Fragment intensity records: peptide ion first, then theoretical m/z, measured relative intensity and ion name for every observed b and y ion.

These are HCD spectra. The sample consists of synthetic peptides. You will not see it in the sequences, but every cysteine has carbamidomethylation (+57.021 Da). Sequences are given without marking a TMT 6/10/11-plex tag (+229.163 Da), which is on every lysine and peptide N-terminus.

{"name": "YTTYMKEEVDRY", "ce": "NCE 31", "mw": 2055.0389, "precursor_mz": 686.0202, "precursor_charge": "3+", "peaks": [[182.081, 40, "y1"], [338.182, 460, "y2"], [393.234, 160, "b1"], [453.209, 30, "y3"], [494.281, 50, "b2"], [552.278, 100, "y4"], [584.314, 40, "y7++"], [595.329, 70, "b3"], [623.849, 190, "b6++"], [649.834, 60, "y8++"], [681.320, 80, "y5"], [688.370, 340, "b7++"], [731.366, 60, "y9++"], [752.892, 470, "b8++"], [758.392, 100, "b4"], [781.890, 90, "y10++"], [802.426, 170, "b9++"], [810.363, 50, "y6"], [832.414, 340, "y11++"], [859.939, 1000, "b10++"], [889.433, 30, "b5"]]}

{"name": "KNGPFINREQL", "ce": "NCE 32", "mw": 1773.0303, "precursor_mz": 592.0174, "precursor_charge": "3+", "peaks": [[132.102, 180, "y1"], [260.160, 90, "y2"], [294.218, 430, "b1++"], [351.239, 460, "b2++"], [379.750, 790, "b3++"], [428.276, 110, "b4++"], [501.810, 1000, "b5++"], [558.352, 740, "b6++"], [587.428, 60, "b1"], [615.374, 460, "b7++"], [659.347, 230, "y5"], [757.946, 100, "b9++"], [758.492, 200, "b3"], [772.431, 230, "y6"], [919.500, 140, "y7"], [1016.552, 230, "y8"], [1073.574, 160, "y9"], [1187.617, 190, "y10"]]}

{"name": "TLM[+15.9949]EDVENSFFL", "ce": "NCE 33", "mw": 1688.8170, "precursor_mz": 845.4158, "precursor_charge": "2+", "peaks": [[132.102, 37, "y1"], [279.170, 975, "y2"], [331.218, 49, "b1"], [426.239, 37, "y3"], [444.302, 123, "b2"], [591.337, 247, "b3"], [720.380, 197, "b4"], [835.407, 987, "b5"], [934.475, 1000, "b6"], [1063.518, 654, "b7"], [1177.561, 173, "b8"], [1264.593, 321, "b9"], [1411.661, 148, "b10"]]}

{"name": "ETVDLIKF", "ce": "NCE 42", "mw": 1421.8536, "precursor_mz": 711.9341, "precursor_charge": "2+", "peaks": [[359.213, 380, "b1"], [460.260, 250, "b2"], [523.344, 380, "y2"], [559.329, 130, "b3"], [629.395, 60, "b7++"], [636.428, 120, "y3"], [674.356, 1000, "b4"], [749.512, 180, "y4"], [787.440, 410, "b5"], [864.539, 90, "y5"], [900.524, 170, "b6"], [963.608, 30, "y6"], [1064.655, 40, "y7"]]}

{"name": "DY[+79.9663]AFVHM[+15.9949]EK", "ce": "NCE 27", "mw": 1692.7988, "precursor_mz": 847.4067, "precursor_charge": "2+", "peaks": [[345.197, 410, "b1"], [376.276, 570, "y1"], [505.318, 340, "y2"], [588.227, 160, "b2"], [652.354, 360, "y3"], [659.264, 250, "b3"], [675.312, 120, "y8++"], [789.413, 960, "y4"], [888.481, 210, "y5"], [905.401, 1000, "b5"], [1042.460, 410, "b6"], [1106.587, 50, "y7"], [1189.495, 100, "b7"], [1318.538, 180, "b8"], [1349.616, 150, "y8"]]}

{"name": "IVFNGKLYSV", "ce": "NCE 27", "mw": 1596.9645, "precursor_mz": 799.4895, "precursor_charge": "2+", "peaks": [[343.254, 540, "b1"], [442.323, 440, "b2"], [559.360, 290, "b6++"], [589.391, 160, "b3"], [615.902, 450, "b7++"], [697.434, 1000, "b8++"], [703.434, 130, "b4"], [740.950, 680, "b9++"], [895.545, 110, "y6"], [1009.588, 100, "y7"], [1156.656, 210, "y8"], [1255.725, 320, "y9"]]}

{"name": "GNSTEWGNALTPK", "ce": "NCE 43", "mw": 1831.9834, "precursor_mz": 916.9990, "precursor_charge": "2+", "peaks": [[287.192, 190, "b1"], [376.276, 380, "y1"], [401.235, 250, "b2"], [473.328, 1000, "y2"], [488.267, 250, "b3"], [574.376, 110, "y3"], [589.314, 240, "b4"], [687.460, 20, "y4"], [718.357, 490, "b5"], [758.497, 10, "y5"], [904.436, 80, "b6"], [929.562, 10, "y7"], [961.458, 100, "b7"], [1075.501, 150, "b8"], [1146.538, 70, "b9"], [1259.622, 20, "b10"]]}

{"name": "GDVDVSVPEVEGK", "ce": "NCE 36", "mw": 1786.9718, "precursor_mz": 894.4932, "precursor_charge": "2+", "peaks": [[376.276, 110, "y1"], [402.219, 440, "b2"], [433.297, 470, "y2"], [501.287, 120, "b3"], [562.340, 200, "y3"], [616.314, 850, "b4"], [661.408, 220, "y4"], [715.382, 230, "b5"], [802.414, 590, "b6"], [887.504, 1000, "y6"], [901.483, 360, "b7"], [1073.604, 120, "y8"], [1172.672, 70, "y9"]]}

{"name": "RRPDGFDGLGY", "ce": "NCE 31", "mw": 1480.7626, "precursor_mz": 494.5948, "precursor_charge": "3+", "peaks": [[182.081, 440, "y1"], [239.103, 300, "y2"], [377.730, 200, "b4++"], [406.240, 30, "b5++"], [479.775, 40, "b6++"], [537.288, 440, "b7++"], [542.372, 10, "b2"], [565.799, 1000, "b8++"], [622.341, 330, "b9++"], [650.852, 510, "b10++"]]}

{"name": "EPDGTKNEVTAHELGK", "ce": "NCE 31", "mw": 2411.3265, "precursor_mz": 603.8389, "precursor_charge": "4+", "peaks": [[359.213, 118, "b1"], [376.276, 177, "y1"], [406.745, 353, "y5++"], [433.297, 647, "y2"], [543.813, 59, "b6++"], [546.381, 765, "y3"], [571.292, 294, "b3"], [579.977, 353, "b12+++"], [600.835, 59, "b7++"], [614.688, 235, "y13+++"], [622.991, 1000, "b13+++"], [660.686, 294, "b14+++"], [665.356, 294, "b8++"], [675.424, 471, "y4"], [685.381, 118, "y15+++"], [714.890, 177, "b9++"], [765.414, 294, "b10++"], [800.933, 941, "b11++"], [812.483, 59, "y5"], [869.462, 59, "b12++"]]}

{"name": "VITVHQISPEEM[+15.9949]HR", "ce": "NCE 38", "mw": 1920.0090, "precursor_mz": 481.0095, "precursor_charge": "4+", "peaks": [[156.593, 70, "y2++"], [175.119, 350, "y1"], [230.110, 50, "y3++"], [294.632, 10, "y4++"], [312.178, 240, "y2"], [329.239, 280, "b1"], [390.252, 450, "b5++"], [407.679, 140, "y6++"], [427.200, 10, "y10+++"], [442.323, 290, "b2"], [451.195, 40, "y7++"], [454.282, 1000, "b6++"], [459.213, 110, "y3"], [510.824, 230, "b7++"], [543.370, 500, "b3"], [554.340, 250, "b8++"], [588.256, 130, "y4"], [642.439, 420, "b4"], [667.388, 20, "b10++"], [717.298, 60, "y5"], [779.498, 130, "b5"], [814.351, 50, "y6"], [901.383, 20, "y7"], [907.556, 10, "b6"]]}

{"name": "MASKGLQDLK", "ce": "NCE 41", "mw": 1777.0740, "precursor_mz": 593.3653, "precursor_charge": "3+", "peaks": [[361.211, 340, "b1"], [376.276, 420, "y1"], [432.248, 220, "b2"], [467.283, 130, "b5++"], [489.360, 900, "y2"], [519.280, 170, "b3"], [523.825, 110, "b6++"], [587.855, 110, "b7++"], [604.387, 290, "y3"], [630.408, 50, "y7++"], [645.368, 1000, "b8++"], [673.924, 130, "y8++"], [701.910, 110, "b9++"], [709.443, 320, "y9++"], [732.445, 250, "y4"], [845.529, 100, "y5"], [902.551, 320, "y6"], [933.559, 80, "b5"], [1289.729, 140, "b8"]]}

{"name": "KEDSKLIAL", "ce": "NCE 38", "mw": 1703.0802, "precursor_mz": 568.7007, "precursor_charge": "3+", "peaks": [[132.102, 64, "y1"], [203.139, 95, "y2"], [294.218, 79, "b1++"], [358.739, 159, "b2++"], [416.252, 1000, "b3++"], [459.768, 64, "b4++"], [559.337, 48, "y8++"], [638.397, 79, "b5++"], [694.939, 127, "b6++"], [751.482, 64, "b7++"], [787.000, 32, "b8++"], [831.498, 32, "b3"], [873.597, 127, "y6"], [988.624, 32, "y7"], [1117.667, 32, "y8"]]}

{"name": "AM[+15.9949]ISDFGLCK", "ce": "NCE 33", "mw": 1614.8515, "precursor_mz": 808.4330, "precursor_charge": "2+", "peaks": [[301.207, 500, "b1"], [376.276, 333, "y1"], [448.243, 333, "b2"], [536.306, 500, "y2"], [706.412, 333, "y4"], [763.386, 500, "b5"], [853.480, 1000, "y5"], [968.507, 167, "y6"], [1055.539, 333, "y7"]]}